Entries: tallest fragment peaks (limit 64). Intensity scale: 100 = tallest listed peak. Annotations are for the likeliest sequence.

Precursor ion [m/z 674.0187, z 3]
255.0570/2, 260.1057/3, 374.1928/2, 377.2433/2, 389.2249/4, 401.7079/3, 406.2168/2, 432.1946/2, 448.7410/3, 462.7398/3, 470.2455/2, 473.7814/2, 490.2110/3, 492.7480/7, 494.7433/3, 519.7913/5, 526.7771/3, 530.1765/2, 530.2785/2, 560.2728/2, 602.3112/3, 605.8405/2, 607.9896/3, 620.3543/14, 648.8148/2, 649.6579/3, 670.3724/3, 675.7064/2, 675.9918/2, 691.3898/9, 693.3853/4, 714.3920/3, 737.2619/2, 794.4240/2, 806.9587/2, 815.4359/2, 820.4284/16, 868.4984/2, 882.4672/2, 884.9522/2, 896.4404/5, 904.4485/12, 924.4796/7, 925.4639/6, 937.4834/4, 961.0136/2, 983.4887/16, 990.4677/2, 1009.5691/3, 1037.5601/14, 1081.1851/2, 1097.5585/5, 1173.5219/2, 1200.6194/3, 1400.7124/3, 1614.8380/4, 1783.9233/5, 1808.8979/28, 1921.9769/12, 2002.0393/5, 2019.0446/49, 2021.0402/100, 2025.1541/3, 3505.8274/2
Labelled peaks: 401.7079 = y6-H2O++; 406.2168 = y3; 462.7398 = b8++; 620.3543 = y4; 691.3898 = y5; 815.4359 = y13-H2O++; 820.4284 = y6; 904.4485 = y14++; 924.4796 = b8; 937.4834 = b15++; 983.4887 = y7; 1009.5691 = a9; 1037.5601 = b9; 1200.6194 = b10; 1400.7124 = b12; 1614.8380 = b13
ID: VLC[+57.0215]FHGPLLYEAK[+86.0368]C[+57.0215]VK
Certainty: 90%
Modified residues: carbamidomethylation on C3, hydroxyisobutyrylation on K13 and carbamidomethylation on C14
Elemental formula: C93H146N22O24S2
Monoisotopic mass: 2019.0322 Da
Share of listed intensity explained: 27%
Bonds covered: 8 of 15
Protein match: Mortality factor 4-like protein 1 (Morf4l1, P60762)
Residues: 17-32
Neutral mass: 2019.034 Da
Stretches of unproven order: V1-L2, C3-L8, C14-V15

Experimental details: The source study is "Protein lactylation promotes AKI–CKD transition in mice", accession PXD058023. The specimen is from Mus musculus. Sample details: material: kidney. Peptides were produced with trypsin as the protease. The instrument was timsTOF Pro. The software merged each recognised isotope cluster into one peak at charge 1.